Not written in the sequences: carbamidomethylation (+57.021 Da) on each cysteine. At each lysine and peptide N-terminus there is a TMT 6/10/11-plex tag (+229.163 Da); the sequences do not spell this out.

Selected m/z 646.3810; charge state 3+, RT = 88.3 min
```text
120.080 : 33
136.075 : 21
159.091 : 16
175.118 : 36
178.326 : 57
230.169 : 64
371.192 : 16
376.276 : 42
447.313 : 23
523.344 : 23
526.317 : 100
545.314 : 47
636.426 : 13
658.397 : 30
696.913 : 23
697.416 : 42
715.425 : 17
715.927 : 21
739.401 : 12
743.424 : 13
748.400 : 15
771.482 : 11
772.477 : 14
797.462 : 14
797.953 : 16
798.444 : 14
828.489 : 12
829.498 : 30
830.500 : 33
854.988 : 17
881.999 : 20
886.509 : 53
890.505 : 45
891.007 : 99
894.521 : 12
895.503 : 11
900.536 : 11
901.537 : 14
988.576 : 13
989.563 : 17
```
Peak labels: 526.317 y6(2+), 230.169 tag ion, 886.509 b6, 545.314 b3, 175.118 y1, 658.397 b4, 696.913 y9(2+), 136.075 imm Y, 715.927 b8(2+) isotope, 715.425 b8(2+), 159.091 imm W, 771.482 b5
Ranking:
1. LSDLLDWKYLGR [0.99]
Mods: only the fixed ones
Molecular formula: C85[13C]8H147N19[15N]2O23
Explained intensity: 39%
Backbone bonds with an ion: 6 of 11
Protein match: Glycogen [starch] synthase, muscle (GYS1, P13807)
Location: 592-603
Residues whose order the peaks leave open: L1-D3, W7-K8, Y9-G11

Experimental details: Species sampled: Homo sapiens. Proteolytic enzyme: trypsin. The spectra come from Orbitrap Fusion Lumos, and fragmentation was by HCD.